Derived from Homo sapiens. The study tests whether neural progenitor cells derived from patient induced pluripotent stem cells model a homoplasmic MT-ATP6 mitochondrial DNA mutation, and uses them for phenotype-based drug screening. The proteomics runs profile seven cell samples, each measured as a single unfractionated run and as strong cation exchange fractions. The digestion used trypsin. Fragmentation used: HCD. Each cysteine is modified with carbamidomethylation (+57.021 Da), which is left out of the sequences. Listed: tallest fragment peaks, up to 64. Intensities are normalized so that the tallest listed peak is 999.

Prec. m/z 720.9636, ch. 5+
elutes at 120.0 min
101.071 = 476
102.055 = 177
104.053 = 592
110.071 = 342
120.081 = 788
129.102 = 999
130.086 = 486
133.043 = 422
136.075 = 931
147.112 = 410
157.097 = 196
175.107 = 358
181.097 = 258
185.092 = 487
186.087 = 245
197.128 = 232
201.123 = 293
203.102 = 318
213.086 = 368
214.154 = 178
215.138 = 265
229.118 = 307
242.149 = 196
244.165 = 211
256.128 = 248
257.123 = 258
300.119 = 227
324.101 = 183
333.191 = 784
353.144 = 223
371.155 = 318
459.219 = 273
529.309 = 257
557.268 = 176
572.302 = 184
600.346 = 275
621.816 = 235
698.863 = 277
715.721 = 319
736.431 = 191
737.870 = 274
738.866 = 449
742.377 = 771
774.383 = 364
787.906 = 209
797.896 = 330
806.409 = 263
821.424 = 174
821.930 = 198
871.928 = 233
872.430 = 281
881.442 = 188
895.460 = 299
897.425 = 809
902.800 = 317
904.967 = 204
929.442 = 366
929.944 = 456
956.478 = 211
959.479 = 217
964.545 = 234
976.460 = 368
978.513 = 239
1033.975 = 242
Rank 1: TTANAIYCPPKLQATLDMQSGIIHAAEEKDWK
Confidence in the match: strong, 90%
Modified residues: only the fixed ones; Elemental formula: C158H250N42O50S2; Precursor mass error: +1.8 ppm; Intensity explained: 62%; Bond coverage: 12 of 31; Protein: 26S proteasome non-ATPase regulatory subunit 11 (PSMD11, O00231)
Assignments: [(101.071, "imm(Q)"), (102.055, "imm(E)"), (104.053, "imm(M)"), (110.071, "imm(H)"), (129.102, "y1-H2O"), (130.086, "y1-NH3"), (133.043, "imm(C(cam))"), (136.075, "imm(Y)"), (147.112, "y1"), (175.107, "a2"), (185.092, "b2-H2O"), (186.087, "internal AN"), (197.128, "internal TL-H2O"), (201.123, "internal LD-CO"), (203.102, "b2"), (214.154, "internal LQ-CO"), (215.138, "internal TL"), (229.118, "internal LD"), (242.149, "internal LQ"), (256.128, "b3-H2O"), (257.123, "internal ANA"), (324.101, "internal YC"), (333.191, "y2"), (371.155, "b4-NH3"), (459.219, "b5"), (557.268, "y9(2+)"), (572.302, "b6"), (698.863, "y12(2+)"), (742.377, "y13(2+)"), (797.896, "y14-NH3(2+)"), (806.409, "y14(2+)"), (871.928, "y15(2+)"), (872.430, "y15(2+) iso1"), (902.800, "y24(3+)"), (929.442, "y16(2+)"), (929.944, "y16(2+) iso1")]